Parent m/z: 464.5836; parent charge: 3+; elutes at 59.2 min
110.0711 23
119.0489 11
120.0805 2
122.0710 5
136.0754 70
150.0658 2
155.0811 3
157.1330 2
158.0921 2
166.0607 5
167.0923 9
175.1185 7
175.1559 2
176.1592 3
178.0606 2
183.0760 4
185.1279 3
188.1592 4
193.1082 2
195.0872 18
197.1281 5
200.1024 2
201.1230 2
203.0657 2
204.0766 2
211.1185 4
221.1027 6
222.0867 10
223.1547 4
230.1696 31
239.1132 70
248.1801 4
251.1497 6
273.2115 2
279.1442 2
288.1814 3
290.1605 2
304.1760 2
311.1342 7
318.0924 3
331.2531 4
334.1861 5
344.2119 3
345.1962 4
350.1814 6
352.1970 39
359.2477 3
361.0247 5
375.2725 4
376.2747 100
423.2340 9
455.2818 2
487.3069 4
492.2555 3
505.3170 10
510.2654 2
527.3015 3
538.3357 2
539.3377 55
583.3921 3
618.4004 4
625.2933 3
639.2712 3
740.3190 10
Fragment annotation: 110.0711 is H immonium | 136.0754 is Y immonium | 157.1330 is internal-LA-CO | 185.1279 is internal-LA | 203.0657 is internal-SD | 211.1185 is a2 | 221.1027 is b2-H2O | 223.1547 is internal-HL-CO | 230.1696 is whole tag | 239.1132 is b2 | 251.1497 is internal-HL | 318.0924 is internal-SDD | 334.1861 is b3-H2O | 352.1970 is b3 | 359.2477 is y1-NH3 | 376.2747 is y1 | 423.2340 is b4 | 492.2555 is b5-H2O | 510.2654 is b5 | 539.3377 is y2 | 625.2933 is b6 | 740.3190 is b7
Peptide call: THLASDDLYK(+229.16)
Est. probability: 99%
Modified residues: a TMT 6/10/11-plex tag on K10
Elemental formula: C59[13C]4H99N14[15N]O20
Mass error: -0.4 ppm
Cleavages seen: 8 of 9
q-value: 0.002
Observed mass: 1390.729 Da
Order not fixed by the main ion series: T1-H2

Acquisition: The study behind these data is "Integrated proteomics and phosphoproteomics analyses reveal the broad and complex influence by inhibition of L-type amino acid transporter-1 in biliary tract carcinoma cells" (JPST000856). The sample was prepared from Homo sapiens. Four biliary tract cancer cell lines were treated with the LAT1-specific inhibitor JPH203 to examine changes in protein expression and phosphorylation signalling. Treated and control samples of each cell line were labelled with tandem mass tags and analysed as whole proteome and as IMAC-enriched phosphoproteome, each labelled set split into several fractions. Cells treated with JPH203 for 1 day; proteins digested, TMT-labelled, phosphopeptides enriched by immobilized metal affinity chromatography (IMAC) or whole proteome analysed; fractionated; LC-MS/MS on Q Exactive with MS2-based TMT quantitation. Sample details: strain: KKU-213; material: biliary tract cancer cells; extract: whole proteome. Proteolysis was carried out with trypsin. Mass spectrometer: Q Exactive.